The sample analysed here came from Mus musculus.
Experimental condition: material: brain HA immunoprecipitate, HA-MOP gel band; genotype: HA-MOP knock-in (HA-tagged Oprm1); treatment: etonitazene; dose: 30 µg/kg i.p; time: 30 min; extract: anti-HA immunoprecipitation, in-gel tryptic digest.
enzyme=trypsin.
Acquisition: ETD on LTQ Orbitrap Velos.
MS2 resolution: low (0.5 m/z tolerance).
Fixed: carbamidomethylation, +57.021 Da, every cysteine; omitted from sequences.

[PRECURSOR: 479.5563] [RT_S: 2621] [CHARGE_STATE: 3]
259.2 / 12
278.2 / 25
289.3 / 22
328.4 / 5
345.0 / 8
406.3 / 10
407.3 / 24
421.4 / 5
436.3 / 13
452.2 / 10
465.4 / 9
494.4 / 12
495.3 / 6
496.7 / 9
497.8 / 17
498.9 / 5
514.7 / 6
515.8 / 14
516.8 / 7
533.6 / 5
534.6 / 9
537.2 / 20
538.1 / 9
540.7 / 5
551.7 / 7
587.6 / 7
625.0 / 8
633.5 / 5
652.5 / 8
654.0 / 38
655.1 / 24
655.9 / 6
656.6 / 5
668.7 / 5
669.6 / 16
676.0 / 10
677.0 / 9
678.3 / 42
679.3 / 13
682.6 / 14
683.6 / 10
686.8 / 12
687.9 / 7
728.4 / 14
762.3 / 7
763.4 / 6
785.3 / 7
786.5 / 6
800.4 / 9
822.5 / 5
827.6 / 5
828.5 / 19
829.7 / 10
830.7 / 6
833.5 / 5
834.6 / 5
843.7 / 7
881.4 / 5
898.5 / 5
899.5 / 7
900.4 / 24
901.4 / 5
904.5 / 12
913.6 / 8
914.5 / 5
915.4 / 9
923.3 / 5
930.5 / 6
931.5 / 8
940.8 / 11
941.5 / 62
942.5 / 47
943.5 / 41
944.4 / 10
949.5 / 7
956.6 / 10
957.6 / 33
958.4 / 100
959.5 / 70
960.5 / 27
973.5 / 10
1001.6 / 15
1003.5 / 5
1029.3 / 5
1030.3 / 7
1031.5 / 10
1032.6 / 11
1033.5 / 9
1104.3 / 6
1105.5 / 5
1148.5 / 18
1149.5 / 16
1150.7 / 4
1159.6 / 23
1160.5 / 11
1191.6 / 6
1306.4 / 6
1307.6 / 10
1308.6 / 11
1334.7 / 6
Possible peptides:
1. MEEWDVPQM(ox)KK - 90%
Modified residues: oxidation on M9 | Molecular formula: C62H97N15O20S2 | Calculated monoisotopic mass: 1435.6476 Da | Precursor error: -0.3 ppm | Explained intensity: 9% | Protein: Guanine nucleotide-binding protein G(I)/G(S)/G(O) subunit gamma-13 (Gng13, Q9JMF3) | Species: Mus musculus | Precursor neutral mass: 1435.647 Da | Residues the ladder does not order: M1-E2, W4-P7
Interpreted peaks:
278.2,c2
407.3,c3
904.5,c7
259.2,z2
1032.6,c8
406.3,z3
1307.6,c10
1031.5,z8